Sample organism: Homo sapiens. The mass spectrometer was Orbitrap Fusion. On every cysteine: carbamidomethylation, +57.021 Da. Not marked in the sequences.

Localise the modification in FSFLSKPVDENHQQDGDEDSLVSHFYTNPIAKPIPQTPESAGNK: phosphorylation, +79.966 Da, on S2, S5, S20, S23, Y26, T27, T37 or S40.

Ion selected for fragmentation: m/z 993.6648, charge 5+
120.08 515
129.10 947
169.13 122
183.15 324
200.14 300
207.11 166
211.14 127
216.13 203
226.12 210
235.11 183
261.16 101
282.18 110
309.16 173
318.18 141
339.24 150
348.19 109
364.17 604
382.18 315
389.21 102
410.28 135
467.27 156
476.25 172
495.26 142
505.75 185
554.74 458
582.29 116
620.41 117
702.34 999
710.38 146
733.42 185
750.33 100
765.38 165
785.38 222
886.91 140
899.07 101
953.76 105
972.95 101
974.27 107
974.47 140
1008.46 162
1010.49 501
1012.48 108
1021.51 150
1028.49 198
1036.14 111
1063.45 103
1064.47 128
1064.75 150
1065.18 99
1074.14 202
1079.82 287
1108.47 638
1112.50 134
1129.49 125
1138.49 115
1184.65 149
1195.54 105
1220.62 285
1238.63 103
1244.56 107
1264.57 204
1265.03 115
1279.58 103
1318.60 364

The site is T37, and the peptide is written FSFLSKPVDENHQQDGDEDSLVSHFYTNPIAKPIPQT[Phospho]PESAGNK. ion(s): y5 at 476.25 and y7 at 702.34 | fits: T37 | does not fit: S40. y10++ at 554.74, y10 at 1108.47 and y12 at 1318.60 will fit T37 but will not fit T27. For y10++ at 554.74, y10 at 1108.47 and y12 at 1318.60, T37 gives a match and placement on Y26 gives none.

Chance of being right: 99%
Peaks accounted for:
- 702.34: y7
- 129.10: y1-H2O
- 1108.47: y10
- 364.17: b3-H2O
- 120.08: imm. F
- 1010.49: y10-H3PO4
- 554.74: y10++
- 1318.60: y12
- 183.15: internal PI-CO
- 382.18: b3
- 200.14: internal AK
- 1079.82: b28+++
- 1220.62: y12-H3PO4
- 785.38: y8-H3PO4
- 226.12: internal PQ
- 216.13: internal SK
- 505.75: y10-H3PO4++
- 235.11: b2
- 476.25: y5
- 207.11: a2
- 765.38: b13++
- 467.27: a4
- 339.24: internal KPI
- 495.26: b4
- 318.18: y3
- 886.91: b15++
- 410.28: internal PIAK
- 211.14: internal PI
- 1129.49: b20-H2O++
- 620.41: internal PIAKPI
- 582.29: b5
- 1138.49: b20++
- 282.18: internal PIA
- 348.19: internal SFL
- 1244.56: b22++
- 953.76: b25+++
- 1279.58: b23-NH3++
- 389.21: y4
- 261.16: y2
- 972.95: b17++